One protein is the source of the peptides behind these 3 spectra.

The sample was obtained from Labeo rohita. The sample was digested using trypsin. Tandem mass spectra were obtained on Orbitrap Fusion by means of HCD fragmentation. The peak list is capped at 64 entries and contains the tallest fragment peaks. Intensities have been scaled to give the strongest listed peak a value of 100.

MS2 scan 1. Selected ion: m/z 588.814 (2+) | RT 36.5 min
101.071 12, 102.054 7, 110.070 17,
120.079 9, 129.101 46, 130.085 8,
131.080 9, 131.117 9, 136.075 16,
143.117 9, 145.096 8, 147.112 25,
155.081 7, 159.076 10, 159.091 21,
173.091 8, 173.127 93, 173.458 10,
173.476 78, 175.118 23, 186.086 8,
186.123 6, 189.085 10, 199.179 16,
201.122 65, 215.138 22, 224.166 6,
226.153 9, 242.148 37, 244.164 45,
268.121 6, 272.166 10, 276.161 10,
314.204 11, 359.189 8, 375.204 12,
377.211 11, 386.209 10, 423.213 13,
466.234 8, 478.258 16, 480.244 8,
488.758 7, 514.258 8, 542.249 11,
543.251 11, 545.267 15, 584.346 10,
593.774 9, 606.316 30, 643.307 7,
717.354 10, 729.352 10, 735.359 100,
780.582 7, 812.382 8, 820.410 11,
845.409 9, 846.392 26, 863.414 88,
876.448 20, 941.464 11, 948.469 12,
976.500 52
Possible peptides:
1) SLLQEQTTTR	99%
Fragment ions: y6 = 735.36, a2 = 173.13, y7 = 863.41, b2 = 201.12, y8 = 976.50, LQ internal = 242.15, y5 = 606.32, y7-NH3 = 846.39, y1 = 175.12, y4 = 478.26, Q immonium = 101.07, y3 = 377.21, b3 = 314.20, y6-H2O = 717.35, y2 = 276.16, y7-H2O = 845.41, y8-NH3²⁺ = 480.24, E immonium = 102.05, y8²⁺ = 488.76

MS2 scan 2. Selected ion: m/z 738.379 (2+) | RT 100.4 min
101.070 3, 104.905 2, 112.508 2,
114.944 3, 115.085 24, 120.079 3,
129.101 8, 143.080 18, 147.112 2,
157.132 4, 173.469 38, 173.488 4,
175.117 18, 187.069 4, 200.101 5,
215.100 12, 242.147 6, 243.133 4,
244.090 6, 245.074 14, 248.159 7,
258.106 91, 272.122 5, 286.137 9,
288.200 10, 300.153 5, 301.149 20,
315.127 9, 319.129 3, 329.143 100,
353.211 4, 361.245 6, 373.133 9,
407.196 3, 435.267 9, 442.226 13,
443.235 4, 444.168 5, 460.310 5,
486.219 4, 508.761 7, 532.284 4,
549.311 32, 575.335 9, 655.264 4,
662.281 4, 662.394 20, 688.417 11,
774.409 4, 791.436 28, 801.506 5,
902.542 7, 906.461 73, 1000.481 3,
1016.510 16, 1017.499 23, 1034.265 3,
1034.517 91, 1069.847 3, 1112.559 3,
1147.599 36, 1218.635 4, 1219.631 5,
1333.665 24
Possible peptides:
1) [Carbamyl]-VDALQDEINFLR	90%
Fragment ions: b3 = 329.14, b2 = 258.11, y8 = 1034.52, y7 = 906.46, y9 = 1147.60, y4 = 549.31, y6 = 791.44, y11 = 1333.67, a1 = 115.09, y8-NH3 = 1017.50, a3 = 301.15, y5 = 662.39, y1 = 175.12, b1 = 143.08, y8-H2O = 1016.51, DE internal = 245.07, b4 = 442.23, y2 = 288.20, y3 = 435.27, QDE internal = 373.13, y8-H2O²⁺ = 508.76, LQ internal = 242.15, QD internal = 244.09, DAL internal = 300.15, y10 isotope = 1219.63, DA internal = 187.07, y4-NH3 = 532.28, y6-NH3 = 774.41, y10 = 1218.64, EI internal = 243.13, F immonium = 120.08, Q immonium = 101.07

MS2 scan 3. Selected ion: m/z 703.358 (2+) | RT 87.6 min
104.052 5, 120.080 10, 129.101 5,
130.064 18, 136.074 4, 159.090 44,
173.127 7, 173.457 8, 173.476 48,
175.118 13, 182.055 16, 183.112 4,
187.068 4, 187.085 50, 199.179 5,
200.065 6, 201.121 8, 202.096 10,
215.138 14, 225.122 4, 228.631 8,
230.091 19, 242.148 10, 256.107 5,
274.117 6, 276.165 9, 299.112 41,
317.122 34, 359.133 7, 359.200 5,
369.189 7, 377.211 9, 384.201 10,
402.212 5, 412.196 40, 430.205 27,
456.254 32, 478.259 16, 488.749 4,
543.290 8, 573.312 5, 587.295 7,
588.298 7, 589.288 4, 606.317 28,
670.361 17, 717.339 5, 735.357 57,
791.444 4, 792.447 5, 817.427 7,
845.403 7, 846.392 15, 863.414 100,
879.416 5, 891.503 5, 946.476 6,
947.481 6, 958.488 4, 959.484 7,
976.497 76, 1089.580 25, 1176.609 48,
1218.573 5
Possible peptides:
1) [Carbamyl]-WSLLQEQTTTR	90%
Fragment ions: y7 = 863.41, y8 = 976.50, y6 = 735.36, y10 = 1176.61, W immonium = 159.09, b2-H2O = 299.11, b3-H2O = 412.20, b2 = 317.12, y5 = 606.32, b3 = 430.21, y9 = 1089.58, b1 = 230.09, y4 = 478.26, y7-NH3 = 846.39, y1 = 175.12, a1 = 202.10, LQ internal = 242.15, y2 = 276.17, y3 = 377.21, b4 = 543.29, SL internal = 201.12, y7-H2O = 845.40, SL-CO internal = 173.13, a3 = 402.21, y3-H2O = 359.20, SL-H2O internal = 183.11, y8²⁺ = 488.75, y5-NH3 = 589.29, y8-H2O = 958.49

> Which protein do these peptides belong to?
Keratin, type II cytoskeletal 8 (H4Q32_012268, A0ABQ8MPB2).

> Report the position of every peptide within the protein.
WSLLQEQTTTR (158-168), SLLQEQTTTR (159-168), VDALQDEINFLR (249-260).

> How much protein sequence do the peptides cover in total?
23 out of 508 residues (5%).